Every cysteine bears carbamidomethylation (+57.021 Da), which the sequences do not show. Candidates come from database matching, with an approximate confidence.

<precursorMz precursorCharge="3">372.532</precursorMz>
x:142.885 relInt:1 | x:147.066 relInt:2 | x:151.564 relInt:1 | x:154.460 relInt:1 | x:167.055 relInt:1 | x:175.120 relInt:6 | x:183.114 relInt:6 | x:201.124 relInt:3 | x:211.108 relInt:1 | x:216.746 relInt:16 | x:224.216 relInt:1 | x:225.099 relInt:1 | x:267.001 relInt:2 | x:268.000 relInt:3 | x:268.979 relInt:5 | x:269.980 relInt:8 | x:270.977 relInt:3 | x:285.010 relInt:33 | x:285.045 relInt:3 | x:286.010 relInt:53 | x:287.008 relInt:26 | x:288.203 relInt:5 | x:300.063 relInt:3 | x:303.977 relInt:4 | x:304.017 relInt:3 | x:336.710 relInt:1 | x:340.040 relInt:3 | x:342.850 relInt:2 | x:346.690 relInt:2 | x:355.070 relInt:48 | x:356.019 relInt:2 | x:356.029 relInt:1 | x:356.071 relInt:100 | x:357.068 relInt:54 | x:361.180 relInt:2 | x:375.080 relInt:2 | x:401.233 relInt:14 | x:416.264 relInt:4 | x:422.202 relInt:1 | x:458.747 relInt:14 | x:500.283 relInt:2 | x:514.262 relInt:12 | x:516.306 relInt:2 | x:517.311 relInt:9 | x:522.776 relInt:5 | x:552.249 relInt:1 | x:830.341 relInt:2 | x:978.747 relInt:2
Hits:
#1 AQDEREVLR 0.90
PTMs: none; Formula: C45H78N16O17; Cleavages seen: 6 of 8; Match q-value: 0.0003; Source protein: Cyclic nucleotide-gated channel subunit alpha 1a (cnga1a, B8JHY6); Organism: Danio rerio; Neutral mass: 1114.574 Da; Stretches of unproven order: R5-V7
Interpreted peaks: y6²⁺ 401.23; y7²⁺ 458.75; y8-NH3²⁺ 514.26; y1 175.12; y2 288.20; y8²⁺ 522.78; y5²⁺ 336.71

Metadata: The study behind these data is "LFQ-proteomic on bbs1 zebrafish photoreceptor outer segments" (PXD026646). Sampled organism(s): Danio rerio. The sample: material: photoreceptor outer segments (retina); genotype: bbs1 knockout; time: adult, 5 months; extract: sucrose gradient enriched outer segments. The proteins had been digested by trypsin. Instrument and fragmentation method: Q Exactive HF, HCD.